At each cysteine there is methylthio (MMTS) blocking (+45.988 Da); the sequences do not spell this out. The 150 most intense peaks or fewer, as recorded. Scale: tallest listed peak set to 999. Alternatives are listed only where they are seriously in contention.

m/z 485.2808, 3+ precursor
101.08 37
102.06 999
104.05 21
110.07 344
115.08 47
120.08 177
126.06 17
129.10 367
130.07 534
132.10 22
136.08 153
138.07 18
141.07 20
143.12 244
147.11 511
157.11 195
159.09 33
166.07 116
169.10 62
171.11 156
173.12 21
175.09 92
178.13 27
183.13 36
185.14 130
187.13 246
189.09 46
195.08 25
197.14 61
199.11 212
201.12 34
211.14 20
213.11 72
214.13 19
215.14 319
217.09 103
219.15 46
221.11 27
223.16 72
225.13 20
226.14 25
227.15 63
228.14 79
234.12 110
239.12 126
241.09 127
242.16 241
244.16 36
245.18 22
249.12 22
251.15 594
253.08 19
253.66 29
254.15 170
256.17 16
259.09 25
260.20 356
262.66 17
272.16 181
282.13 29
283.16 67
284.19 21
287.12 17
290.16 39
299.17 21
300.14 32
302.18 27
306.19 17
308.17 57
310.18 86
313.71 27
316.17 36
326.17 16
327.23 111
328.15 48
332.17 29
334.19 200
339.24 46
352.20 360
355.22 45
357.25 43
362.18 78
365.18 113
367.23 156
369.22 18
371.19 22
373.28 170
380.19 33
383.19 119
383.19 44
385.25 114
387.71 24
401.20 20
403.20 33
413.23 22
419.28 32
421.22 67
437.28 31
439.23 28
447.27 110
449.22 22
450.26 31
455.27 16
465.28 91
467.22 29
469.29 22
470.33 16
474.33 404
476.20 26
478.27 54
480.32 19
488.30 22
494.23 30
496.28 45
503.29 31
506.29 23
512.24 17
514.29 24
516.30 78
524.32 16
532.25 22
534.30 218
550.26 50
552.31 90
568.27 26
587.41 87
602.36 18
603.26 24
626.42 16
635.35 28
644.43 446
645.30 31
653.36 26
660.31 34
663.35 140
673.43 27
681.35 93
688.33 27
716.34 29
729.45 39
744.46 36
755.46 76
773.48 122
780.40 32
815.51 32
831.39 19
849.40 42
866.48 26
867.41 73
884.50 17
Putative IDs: {"LHTLSEEGLTLIK": 0.99}
Modified residues: none | Matched intensity: 49% | Protein's organism: Solanum tuberosum | Neutral mass: 1452.821 Da | Residues the ladder does not order: L1-H2
Fragment matches: 102.06 is imm E | 110.07 is imm H | 129.10 is y1-H2O | 147.11 is y1 | 223.16 is a2 | 251.15 is b2 | 254.15 is int. GLT-H2O | 260.20 is y2 | 272.16 is int. GLT | 313.71 is y6-H2O 2+ | 332.17 is b6-H2O 2+ | 334.19 is b3-H2O | 352.20 is b3 | 373.28 is y3 | 385.25 is int. GLTL | 401.20 is int. EGLT | 437.28 is a4 | 447.27 is b4-H2O | 465.28 is b4 | 474.33 is y4 | 524.32 is a5 | 534.30 is b5-H2O | 552.31 is b5 | 587.41 is y5 | 626.42 is y6-H2O | 644.43 is y6 | 653.36 is a6 | 663.35 is b6-H2O | 681.35 is b6 | 755.46 is y7-H2O | 773.48 is y7 | 849.40 is b8-H2O | 867.41 is b8

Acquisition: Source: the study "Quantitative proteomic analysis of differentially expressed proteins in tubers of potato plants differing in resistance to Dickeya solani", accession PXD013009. Organism(s): Solanum tuberosum. Digest: trypsin. Acquired on Q Exactive.